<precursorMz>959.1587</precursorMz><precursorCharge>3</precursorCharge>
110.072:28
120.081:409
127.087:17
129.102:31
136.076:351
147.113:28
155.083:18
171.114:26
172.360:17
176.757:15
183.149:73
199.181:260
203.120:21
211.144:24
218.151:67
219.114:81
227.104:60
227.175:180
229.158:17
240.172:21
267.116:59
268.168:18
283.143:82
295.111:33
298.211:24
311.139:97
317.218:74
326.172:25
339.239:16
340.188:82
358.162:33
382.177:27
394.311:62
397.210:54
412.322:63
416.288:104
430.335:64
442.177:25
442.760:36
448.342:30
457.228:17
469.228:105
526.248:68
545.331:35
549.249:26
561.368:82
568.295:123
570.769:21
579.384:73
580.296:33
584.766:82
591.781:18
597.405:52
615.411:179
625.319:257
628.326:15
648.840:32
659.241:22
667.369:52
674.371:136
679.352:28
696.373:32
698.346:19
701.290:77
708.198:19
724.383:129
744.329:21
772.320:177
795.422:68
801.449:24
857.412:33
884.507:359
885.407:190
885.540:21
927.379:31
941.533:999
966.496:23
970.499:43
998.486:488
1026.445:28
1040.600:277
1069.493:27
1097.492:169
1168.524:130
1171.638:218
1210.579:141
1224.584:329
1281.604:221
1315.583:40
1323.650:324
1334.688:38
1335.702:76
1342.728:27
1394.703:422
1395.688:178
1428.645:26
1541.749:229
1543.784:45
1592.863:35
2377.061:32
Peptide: ILAGDYDHLPEVAFYMVGPIEEVVAK, 99%
Mods: none | Bond coverage: 18 of 25 | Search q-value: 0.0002 | Protein's organism: Apis mellifera | Observed mass: 2874.454 Da | Residues whose order the peaks leave open: G4-H8, P10-E11, P19-I20
Peak assignments:
imm(H)	110.072
imm(F)	120.081
int GP-CO	127.087
y1-H2O	129.102
imm(Y)	136.076
y1	147.113
int GP	155.083
int VA	171.114
int LP-CO	183.149
a2	199.181
int LP	211.144
y2	218.151
int AF	219.114
int PE	227.104
b2	227.175
int YM-CO	267.116
int FY-CO	283.143
int YM	295.111
b3	298.211
int FY	311.139
y3	317.218
int PEV	326.172
int LPE	340.188
int EEV	358.162
int AFY	382.177
int PEVA	397.210
y4	416.288
int FYM	442.177
y8(2+)	442.760
int EEVV	457.228
int PIEE	469.228
y5	545.331
int PIEEV	568.295
int PIEEVV	667.369
y6	674.371
a8	857.412
y8	884.507
b8	885.407
y9	941.533
a9	970.499
b9	998.486
y10	1040.600
y11	1171.638
b11	1224.584
b12	1323.650
y12	1334.688
b13	1394.703
b14	1541.749

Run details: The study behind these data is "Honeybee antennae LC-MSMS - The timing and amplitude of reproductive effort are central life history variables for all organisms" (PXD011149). The sample is from Apis mellifera. Digest: trypsin. Tandem mass spectra were obtained on Q Exactive.